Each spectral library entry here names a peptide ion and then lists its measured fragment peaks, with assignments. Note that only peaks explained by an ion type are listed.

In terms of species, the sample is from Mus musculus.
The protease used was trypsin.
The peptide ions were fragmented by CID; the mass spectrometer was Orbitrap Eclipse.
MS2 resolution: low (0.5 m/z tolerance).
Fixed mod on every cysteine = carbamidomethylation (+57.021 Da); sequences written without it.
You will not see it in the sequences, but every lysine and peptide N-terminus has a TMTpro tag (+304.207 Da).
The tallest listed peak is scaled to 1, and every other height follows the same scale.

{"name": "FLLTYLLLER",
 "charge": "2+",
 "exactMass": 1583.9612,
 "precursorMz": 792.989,
 "mz": [1133.68,678.61,1055.65,1020.66,1168.66,761.60,784.06,643.39,907.68,565.39,452.40,1281.72,779.59,1410.98,424.35,924.60],
 "intensity": [1.000,0.671,0.654,0.561,0.521,0.518,0.484,0.445,0.443,0.442,0.316,0.278,0.255,0.237,0.222,0.201],
 "annotation": ["y9","b3","b6","y8","b7","b4-H2O","precursor-H2O++","y5","y7","b2","b1","b8","b4","b9","a1","b5-H2O"]}
Probability correct: 99%